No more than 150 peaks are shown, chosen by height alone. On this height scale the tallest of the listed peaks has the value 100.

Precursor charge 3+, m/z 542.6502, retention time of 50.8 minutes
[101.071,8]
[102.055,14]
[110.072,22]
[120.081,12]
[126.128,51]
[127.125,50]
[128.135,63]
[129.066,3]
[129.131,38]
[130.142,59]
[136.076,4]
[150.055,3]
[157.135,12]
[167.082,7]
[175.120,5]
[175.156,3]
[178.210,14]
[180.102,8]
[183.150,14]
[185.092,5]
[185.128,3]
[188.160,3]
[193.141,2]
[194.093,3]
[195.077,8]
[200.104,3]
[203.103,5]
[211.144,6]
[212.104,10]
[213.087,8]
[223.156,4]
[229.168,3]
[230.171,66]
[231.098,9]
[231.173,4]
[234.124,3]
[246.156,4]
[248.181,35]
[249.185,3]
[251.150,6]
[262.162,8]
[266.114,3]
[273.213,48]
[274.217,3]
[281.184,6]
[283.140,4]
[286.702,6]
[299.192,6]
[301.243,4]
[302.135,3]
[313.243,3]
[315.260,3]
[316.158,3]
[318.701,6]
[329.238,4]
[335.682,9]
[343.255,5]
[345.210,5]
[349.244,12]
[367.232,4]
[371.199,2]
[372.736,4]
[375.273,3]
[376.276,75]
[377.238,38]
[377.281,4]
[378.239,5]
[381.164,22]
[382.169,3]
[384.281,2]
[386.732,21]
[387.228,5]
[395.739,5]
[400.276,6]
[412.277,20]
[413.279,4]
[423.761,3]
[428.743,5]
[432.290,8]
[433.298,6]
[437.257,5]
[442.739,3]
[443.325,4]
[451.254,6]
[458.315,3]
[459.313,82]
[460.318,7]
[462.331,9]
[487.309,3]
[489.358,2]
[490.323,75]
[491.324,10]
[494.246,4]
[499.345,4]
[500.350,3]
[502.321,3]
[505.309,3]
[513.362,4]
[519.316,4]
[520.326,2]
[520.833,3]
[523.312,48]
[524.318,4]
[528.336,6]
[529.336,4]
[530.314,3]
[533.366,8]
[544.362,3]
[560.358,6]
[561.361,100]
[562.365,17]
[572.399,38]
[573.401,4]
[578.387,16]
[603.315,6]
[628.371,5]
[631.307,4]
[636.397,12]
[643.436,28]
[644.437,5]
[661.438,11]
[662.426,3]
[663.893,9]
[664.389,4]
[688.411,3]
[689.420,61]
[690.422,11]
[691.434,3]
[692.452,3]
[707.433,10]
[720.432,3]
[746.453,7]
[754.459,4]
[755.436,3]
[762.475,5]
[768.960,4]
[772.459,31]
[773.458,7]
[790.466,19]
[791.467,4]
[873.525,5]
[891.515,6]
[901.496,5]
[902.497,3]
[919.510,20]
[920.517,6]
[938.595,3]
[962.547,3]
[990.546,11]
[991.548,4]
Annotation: 376.276 (y1 +K(tmt)) | 523.312 (y2 +M(ox)) | 262.162 (y2^2) | 636.397 (y3 +L) | 318.701 (y3^2) | 707.433 (y4 +A) | 377.238 (b1 +(tmt)-F) | 490.323 (b2 +L) | 561.361 (b3 +A) | 689.420 (b4 +Q) | 790.466 (b5 +T) | 919.510 (b6 +E) | 990.546 (b7 +A) | 459.313 (y2-CH4SO) | 572.399 (y3-CH4SO) | 286.702 (y3-CH4SO^2) | 643.436 (y4-CH4SO) | 873.525 (y6-CH4SO) | 772.459 (b5-H2O) | 901.496 (b6-H2O) | 349.244 (a1) | 462.331 (a2) | 533.366 (a3) | 762.475 (a5) | 891.515 (a6) | 962.547 (a7) | 157.135 (internal LA-CO) | 185.128 (internal LA) | 200.104 (internal AQ) | 203.103 (internal TE-CO) | 213.087 (internal TE-H2O) | 231.098 (internal TE) | 302.135 (internal TEA) | 101.071 (immonium Q) | 102.055 (immonium E) | 120.081 (immonium F) | 230.171 (tag ion) | 126.128 (tag reporter) | 127.125 (tag reporter) | 128.135 (tag reporter) | 129.131 (tag reporter) | 130.142 (tag reporter) | 231.173 (tag ion isotope) | 377.281 (y1 isotope) | 378.239 (b1 isotope) | 460.318 (y2-CH4SO isotope) | 491.324 (b2 isotope) | 524.318 (y2 isotope) | 562.365 (b3 isotope) | 573.401 (y3-CH4SO isotope) | 644.437 (y4-CH4SO isotope) | 690.422 (b4 isotope) | 773.458 (b5-H2O isotope) | 791.467 (b5 isotope) | 902.497 (b6-H2O isotope) | 920.517 (b6 isotope) | 991.548 (b7 isotope)
Putative peptide: (tmt)-FLAQTEALM(ox)K(tmt)
Confidence in the match: near certain
Modifications: a TMT 6/10/11-plex tag on the N-terminus, oxidation on M9 and a TMT 6/10/11-plex tag on K10 | Formula: C68[13C]8H126N14[15N]2O20S | Error: +1.4 ppm | Explained intensity: 68% | Bonds covered: 9 of 9 | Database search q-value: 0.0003 | Observed mass: 1624.929 Da | Peptide ends: one end was not made by the enzyme

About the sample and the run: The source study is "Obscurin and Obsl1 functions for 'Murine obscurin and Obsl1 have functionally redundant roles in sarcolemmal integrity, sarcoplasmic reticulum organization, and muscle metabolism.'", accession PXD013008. Sample from Mus musculus. Conditions of this sample: run type: fraction series; material: soleus muscle. Digestion enzyme: trypsin. Which instrument and fragmentation? LTQ Orbitrap Elite and HCD.